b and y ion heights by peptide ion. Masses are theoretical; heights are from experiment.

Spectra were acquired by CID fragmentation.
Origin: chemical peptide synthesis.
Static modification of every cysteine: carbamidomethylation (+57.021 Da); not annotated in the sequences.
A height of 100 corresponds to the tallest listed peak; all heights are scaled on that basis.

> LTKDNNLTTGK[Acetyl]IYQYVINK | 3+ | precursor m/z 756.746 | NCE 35
(1469.80,2) y12+
(1368.75,4) y11+
(1341.74,7) b12+
(1267.70,5) y10+
(1228.65,6) b11+
(1210.68,5) y9+
(1078.07,1) y18++
(1061.56,32) b18++
(1058.55,4) b10+
(1040.58,35) y8+
(1027.55,8) y17++
(1004.54,42) b17++
(1001.53,8) b9+
(963.50,2) y16++
(948.00,40) b16++
(927.49,100) y7+
(905.99,1) y15++
(900.48,14) b8+
(898.46,18) b15++
(848.97,2) y14++
(816.93,16) b14++
(799.43,19) b7+
(791.95,2) y13++
(764.43,13) y6+
(735.40,27) y12++
(686.35,14) b6+
(684.88,22) y11++
(671.37,43) b12++
(636.37,34) y5+
(634.36,5) y10++
(614.83,23) b11++
(605.85,28) y9++
(572.30,3) b5+
(520.79,5) y8++
(501.27,2) b9++
(473.31,21) y4+
(464.25,8) y7++
(458.26,3) b4+
(450.74,1) b8++
(382.72,1) y6++
(374.24,28) y3+
(343.23,4) b3+
(261.16,14) y2+

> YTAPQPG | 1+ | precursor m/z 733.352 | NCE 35
(658.32,4) b6+
(561.27,100) b5+
(469.24,27) y5+
(398.20,95) y4+
(301.15,1) y3+

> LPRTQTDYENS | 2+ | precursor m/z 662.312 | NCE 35
(1113.48,2) y9+
(1104.53,49) b9+
(975.49,29) b8+
(957.38,6) y8+
(812.43,33) b7+
(728.27,3) y6+
(697.40,9) b6+
(627.23,9) y5+
(609.79,100) b10++
(605.77,13) y10++
(596.35,28) b5+
(557.24,1) y9++
(552.77,26) b9++
(512.20,11) y4+
(488.25,5) b8++
(468.29,2) b4+
(406.72,4) b7++
(367.25,5) b3+
(349.14,5) y3+
(220.09,6) y2+

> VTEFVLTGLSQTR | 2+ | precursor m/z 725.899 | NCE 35
(1276.68,9) b12+
(1250.67,4) y11+
(1175.63,18) b11+
(1121.63,10) y10+
(1047.57,29) b10+
(974.56,20) y9+
(960.54,60) b9+
(875.49,69) y8+
(847.46,14) b8+
(790.43,23) b7+
(762.41,66) y7+
(689.39,29) b6+
(676.36,2) y12++
(661.36,100) y6+
(625.84,5) y11++
(604.34,26) y5+
(576.30,23) b5+
(491.26,84) y4+
(477.23,12) b4+
(404.23,35) y3+
(330.17,3) b3+
(276.17,15) y2+